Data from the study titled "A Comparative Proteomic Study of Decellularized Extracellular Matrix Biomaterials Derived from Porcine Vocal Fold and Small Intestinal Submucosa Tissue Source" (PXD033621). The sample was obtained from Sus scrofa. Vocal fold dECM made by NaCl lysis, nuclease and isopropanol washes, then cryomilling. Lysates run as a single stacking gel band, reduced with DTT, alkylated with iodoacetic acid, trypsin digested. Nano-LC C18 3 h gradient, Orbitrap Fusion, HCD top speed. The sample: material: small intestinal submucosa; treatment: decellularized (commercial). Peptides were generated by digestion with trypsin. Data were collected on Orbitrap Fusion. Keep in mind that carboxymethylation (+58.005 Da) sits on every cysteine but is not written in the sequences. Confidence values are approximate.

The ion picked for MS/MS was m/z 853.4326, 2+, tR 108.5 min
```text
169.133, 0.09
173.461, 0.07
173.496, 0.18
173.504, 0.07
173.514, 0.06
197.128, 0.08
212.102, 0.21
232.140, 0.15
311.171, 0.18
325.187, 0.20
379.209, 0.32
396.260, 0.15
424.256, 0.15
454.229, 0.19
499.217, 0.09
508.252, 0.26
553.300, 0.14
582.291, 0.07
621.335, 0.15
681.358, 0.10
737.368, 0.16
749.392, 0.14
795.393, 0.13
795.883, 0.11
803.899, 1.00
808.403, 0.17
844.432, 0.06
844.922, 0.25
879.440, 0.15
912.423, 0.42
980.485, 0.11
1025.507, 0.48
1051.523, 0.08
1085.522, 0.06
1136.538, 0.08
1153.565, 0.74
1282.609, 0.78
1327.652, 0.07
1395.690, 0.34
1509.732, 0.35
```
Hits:
1) VPNLEQLM[+31.9898]QLEFGR (90%)
Modified residues: dioxidation on M8 | Elemental formula: C74H120N20O24S | Precursor error: +0.1 ppm | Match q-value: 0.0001
Marked peaks: 232.140 is y2 +GR; 379.209 is y3 +F; 508.252 is y4 +E; 621.335 is y5 +L; 749.392 is y6 +Q; 912.423 is y7 +M[+31.9898]; 1025.507 is y8 +L; 1153.565 is y9 +Q; 1282.609 is y10 +E; 1395.690 is y11 +L; 1509.732 is y12 +N; 803.899 is y13++ +P; 197.128 is b2 +VP; 311.171 is b3 +N; 424.256 is b4 +L; 553.300 is b5 +E; 681.358 is b6 +Q; 1085.522 is b9 +LM[+31.9898]Q; 1327.652 is b11 +LE; 1136.538 is y9-NH3; 169.133 is a2; 396.260 is a4; 844.432 is parent-H2O++; 844.922 is parent-NH3++; 212.102 is internal-PN; 325.187 is internal-PNL; 454.229 is internal-PNLE; 582.291 is internal-PNLEQ